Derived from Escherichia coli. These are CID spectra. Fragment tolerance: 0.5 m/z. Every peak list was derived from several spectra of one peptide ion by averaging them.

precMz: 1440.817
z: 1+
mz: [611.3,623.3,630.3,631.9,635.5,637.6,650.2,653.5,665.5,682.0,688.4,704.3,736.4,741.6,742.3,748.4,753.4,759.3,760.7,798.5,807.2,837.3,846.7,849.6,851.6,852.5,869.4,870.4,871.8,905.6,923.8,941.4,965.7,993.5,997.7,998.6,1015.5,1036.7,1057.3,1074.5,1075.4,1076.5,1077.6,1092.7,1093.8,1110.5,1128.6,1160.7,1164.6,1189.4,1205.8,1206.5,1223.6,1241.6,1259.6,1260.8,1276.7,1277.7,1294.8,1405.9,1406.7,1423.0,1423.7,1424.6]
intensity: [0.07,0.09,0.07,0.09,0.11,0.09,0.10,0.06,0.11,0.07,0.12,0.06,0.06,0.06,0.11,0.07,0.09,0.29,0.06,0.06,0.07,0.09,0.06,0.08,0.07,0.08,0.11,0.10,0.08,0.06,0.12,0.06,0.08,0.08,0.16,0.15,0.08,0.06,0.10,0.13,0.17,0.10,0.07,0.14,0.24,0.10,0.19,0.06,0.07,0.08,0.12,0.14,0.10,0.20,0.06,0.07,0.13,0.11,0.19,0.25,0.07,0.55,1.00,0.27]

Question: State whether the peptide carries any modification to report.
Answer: No, none.

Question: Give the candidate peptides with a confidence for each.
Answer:
#1 AQIIQQAGNSVLAK: near certain

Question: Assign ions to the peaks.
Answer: y7 (688.4) | y8 (759.3) | y10 (1015.5) | y11 (1128.6) | y12 (1241.6) | b7 (753.4) | b13 (1294.8) | y9-18 (869.4) | b10-18 (993.5) | b13-18 (1276.7) | b11 or y11-18 (1110.5) | b12 or y12-18 (1223.6) | parent-18 (1423.0) | parent-17 (1423.7) | b13-18+i (1277.7)

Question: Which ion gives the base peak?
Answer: The signal at m/z 1423.7 corresponds to parent-17, namely the whole peptide after loss of ammonia.

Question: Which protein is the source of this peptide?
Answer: Flagellin (fliC, P04949), residues 471 to 484.